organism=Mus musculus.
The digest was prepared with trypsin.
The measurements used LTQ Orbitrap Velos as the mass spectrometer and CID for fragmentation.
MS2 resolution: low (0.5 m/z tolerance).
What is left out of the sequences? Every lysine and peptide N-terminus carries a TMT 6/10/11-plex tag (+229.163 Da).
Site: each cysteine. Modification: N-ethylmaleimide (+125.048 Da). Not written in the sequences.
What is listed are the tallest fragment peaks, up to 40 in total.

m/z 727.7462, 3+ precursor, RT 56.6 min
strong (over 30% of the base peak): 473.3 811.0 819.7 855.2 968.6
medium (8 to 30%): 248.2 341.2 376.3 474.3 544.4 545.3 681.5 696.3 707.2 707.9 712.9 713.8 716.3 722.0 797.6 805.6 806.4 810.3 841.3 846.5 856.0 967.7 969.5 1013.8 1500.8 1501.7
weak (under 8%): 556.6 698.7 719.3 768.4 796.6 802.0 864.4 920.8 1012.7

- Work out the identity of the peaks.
  y1 376.3, y2 473.3, y3 544.4, y4 681.5, y4(2+) 341.2, y5 768.4, b4 797.6, b7(2+) 556.6, b11 1500.8, b12(2+) 819.7, b13(2+) 855.2, b10-H2O(2+) 698.7, parent-H2O(3+) 722.0, y2 13C 474.3, y3 13C 545.3

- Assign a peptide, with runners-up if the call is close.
  CILLSNLSNTSHAPK - 99%

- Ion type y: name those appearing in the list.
  y1, y2, y3, y4 and y5.

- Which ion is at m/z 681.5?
  mz=681.5; ion=y4; description=the last 4 residues (HAPK), charge 1+

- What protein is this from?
  Fatty acid synthase (Fasn, P19096), residues 1464 to 1478.

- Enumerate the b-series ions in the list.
  b4, b7, b11, b12 and b13.